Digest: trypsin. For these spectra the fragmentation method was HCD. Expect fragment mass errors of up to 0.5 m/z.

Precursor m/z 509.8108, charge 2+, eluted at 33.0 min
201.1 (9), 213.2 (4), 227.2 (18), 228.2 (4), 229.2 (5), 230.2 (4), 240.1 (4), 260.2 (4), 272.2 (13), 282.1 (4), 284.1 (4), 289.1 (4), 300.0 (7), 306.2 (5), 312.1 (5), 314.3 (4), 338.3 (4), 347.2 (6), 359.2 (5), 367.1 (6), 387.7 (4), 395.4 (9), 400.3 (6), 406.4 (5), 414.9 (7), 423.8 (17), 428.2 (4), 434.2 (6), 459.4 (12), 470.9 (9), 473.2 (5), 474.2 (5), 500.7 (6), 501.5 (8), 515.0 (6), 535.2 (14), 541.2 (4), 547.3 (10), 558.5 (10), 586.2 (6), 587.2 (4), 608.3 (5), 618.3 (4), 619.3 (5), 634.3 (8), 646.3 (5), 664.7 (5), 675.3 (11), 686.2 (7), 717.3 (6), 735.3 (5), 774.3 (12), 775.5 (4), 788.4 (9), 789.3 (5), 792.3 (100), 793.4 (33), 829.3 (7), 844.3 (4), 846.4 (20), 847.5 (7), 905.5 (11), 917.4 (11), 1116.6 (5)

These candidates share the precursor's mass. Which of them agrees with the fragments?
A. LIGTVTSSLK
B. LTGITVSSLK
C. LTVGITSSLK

Answer: A

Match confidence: confident
Marked peaks: y8 at 792.3; y8 M+1 at 793.4; b2 at 227.2; y5 at 535.2; y8-H2O at 774.3; y9 at 905.5; y6 at 634.3; y4 at 434.2; y7-H2O at 717.3; y3 at 347.2; precursor-H2O^2 at 500.7; b4-H2O at 367.1; y7 at 735.3; b3 at 284.1; y2 at 260.2; y8-H2O M+1 at 775.5